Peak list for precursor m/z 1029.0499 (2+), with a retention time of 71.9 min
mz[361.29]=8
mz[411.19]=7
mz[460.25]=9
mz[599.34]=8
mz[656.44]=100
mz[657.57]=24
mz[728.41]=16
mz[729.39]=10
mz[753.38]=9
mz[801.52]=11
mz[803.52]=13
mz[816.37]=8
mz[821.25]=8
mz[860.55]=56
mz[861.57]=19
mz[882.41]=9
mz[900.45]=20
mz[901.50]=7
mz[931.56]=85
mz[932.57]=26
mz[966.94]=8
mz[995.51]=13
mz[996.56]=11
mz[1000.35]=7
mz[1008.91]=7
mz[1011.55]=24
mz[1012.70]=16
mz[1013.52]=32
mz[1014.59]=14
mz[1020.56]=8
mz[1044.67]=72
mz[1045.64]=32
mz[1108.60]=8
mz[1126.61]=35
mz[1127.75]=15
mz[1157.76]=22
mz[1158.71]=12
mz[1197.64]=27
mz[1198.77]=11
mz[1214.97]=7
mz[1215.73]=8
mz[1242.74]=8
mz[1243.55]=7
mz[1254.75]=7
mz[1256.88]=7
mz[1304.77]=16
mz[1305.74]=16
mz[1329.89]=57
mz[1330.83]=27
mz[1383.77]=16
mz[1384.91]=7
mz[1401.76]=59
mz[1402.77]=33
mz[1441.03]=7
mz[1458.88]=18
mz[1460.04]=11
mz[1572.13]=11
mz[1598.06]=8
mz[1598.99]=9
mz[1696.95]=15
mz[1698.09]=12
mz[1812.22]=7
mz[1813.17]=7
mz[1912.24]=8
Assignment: GVEEALEN[+0.9840]GIIAGFPVVDVK [80%]; else something else [20%]
Neutral mass: 2056.085 Da
Peaks accounted for:
ion	m/z
y6	656.44
y9	931.56
y10	1044.67
b14	1401.76
y13	1329.89
y8	860.55
b11	1126.61
b14 iso1	1402.77
y10 iso1	1045.64
b10	1013.52
y13 iso1	1330.83
b12	1197.64
y9 iso1	932.57
y6 iso1	657.57
y11	1157.76
b9	900.45
y8 iso1	861.57
y14	1458.88
b7	728.41
b14-H2O	1383.77
b11 iso1	1127.75
b17	1696.95
b10 iso1	1014.59
y7	803.52
b10-H2O	995.51
b17 iso1	1698.09
y11 iso1	1158.71
y14 iso1	1460.04
b12 iso1	1198.77
b7 iso1	729.39
y4	460.25
b16 iso1	1598.99
b9-H2O	882.41
b6	599.34
b11-H2O	1108.60
y3	361.29
b16	1598.06
y14-H2O	1441.03
b13	1254.75
b9 iso1	901.50
b14-H2O iso1	1384.91

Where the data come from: Sample organism: Acidithiobacillus caldus. Recorded for this sample: strain: DSM 8584; genome: GCF_000175575.2; setting: axenic continuous culture, 38 °C; medium: Mackintosh basal salt medium with 5 mM potassium tetrathionate, pH 2.0. Protease: trypsin. Instrument = LTQ Orbitrap Elite; fragmentation = CID. Fragment m/z values are accurate only to about 0.5.